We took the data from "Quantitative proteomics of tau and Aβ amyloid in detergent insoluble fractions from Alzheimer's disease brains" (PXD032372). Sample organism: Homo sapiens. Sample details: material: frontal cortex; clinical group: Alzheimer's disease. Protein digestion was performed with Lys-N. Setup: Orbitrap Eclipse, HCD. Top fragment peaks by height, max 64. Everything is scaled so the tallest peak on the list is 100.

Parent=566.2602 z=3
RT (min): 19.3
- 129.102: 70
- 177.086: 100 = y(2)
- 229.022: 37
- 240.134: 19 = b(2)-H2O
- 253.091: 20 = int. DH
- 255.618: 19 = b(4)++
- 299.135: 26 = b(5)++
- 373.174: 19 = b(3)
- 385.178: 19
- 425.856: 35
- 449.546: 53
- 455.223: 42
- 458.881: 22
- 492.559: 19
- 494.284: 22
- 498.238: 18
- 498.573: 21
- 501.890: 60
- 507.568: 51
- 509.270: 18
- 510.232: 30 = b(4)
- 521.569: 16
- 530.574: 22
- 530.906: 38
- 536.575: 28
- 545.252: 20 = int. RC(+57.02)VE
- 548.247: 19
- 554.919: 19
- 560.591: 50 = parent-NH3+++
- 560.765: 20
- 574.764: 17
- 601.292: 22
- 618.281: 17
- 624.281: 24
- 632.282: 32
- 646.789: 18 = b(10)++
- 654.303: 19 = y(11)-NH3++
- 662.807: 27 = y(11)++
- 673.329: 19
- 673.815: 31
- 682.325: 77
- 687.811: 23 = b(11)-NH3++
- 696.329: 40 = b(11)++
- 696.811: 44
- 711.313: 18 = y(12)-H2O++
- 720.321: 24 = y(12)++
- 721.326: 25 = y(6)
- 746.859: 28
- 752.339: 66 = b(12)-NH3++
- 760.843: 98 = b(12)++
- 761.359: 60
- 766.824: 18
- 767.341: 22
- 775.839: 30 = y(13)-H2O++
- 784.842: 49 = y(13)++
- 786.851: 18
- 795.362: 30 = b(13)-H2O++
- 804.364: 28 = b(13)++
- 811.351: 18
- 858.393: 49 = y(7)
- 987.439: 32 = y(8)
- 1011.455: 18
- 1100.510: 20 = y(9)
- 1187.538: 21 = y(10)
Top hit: KEDHSLEHRC(+57.02)VESA (99%)
Molecular formula: C68H109N23O26S; Calculated mass: 1695.7635 Da; Mass error: -2.8 ppm; Order not fixed by the main ion series: R9-C10